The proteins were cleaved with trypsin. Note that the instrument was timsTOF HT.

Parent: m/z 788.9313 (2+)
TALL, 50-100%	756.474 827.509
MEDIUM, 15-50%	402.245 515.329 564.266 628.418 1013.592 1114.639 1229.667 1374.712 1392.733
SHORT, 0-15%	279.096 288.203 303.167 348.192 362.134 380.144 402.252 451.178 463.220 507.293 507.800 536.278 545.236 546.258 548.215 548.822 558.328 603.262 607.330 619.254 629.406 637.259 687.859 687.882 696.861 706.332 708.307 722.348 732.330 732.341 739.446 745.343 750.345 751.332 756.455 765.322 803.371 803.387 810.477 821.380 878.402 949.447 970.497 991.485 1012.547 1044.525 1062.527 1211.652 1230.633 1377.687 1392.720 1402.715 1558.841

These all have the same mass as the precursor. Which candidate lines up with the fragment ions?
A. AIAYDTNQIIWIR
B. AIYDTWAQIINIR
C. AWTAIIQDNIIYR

Final answer: B, AIYDTWAQIINIR.

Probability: 0.99
Annotated peaks:
279.10,internal-YD
288.20,y2
348.19,b3
362.13,internal-YDT-H2O
380.14,internal-YDT
402.25,y3
463.22,b4
507.29,y8^2+
515.33,y4
546.26,b5-H2O
548.82,y9-H2O^2+
564.27,b5
628.42,y5
687.86,y11-H2O^2+
696.86,y11^2+
722.35,a6
732.33,b6-H2O
739.45,y6-NH3
750.35,b6
756.47,y6
803.37,b7-H2O
810.48,y7-NH3
821.38,b7
827.51,y7
949.45,b8
1013.59,y8
1044.53,b9-H2O
1062.53,b9
1114.64,y9
1211.65,y10-H2O
1229.67,y10
1374.71,y11-H2O
1392.73,y11
1402.72,b12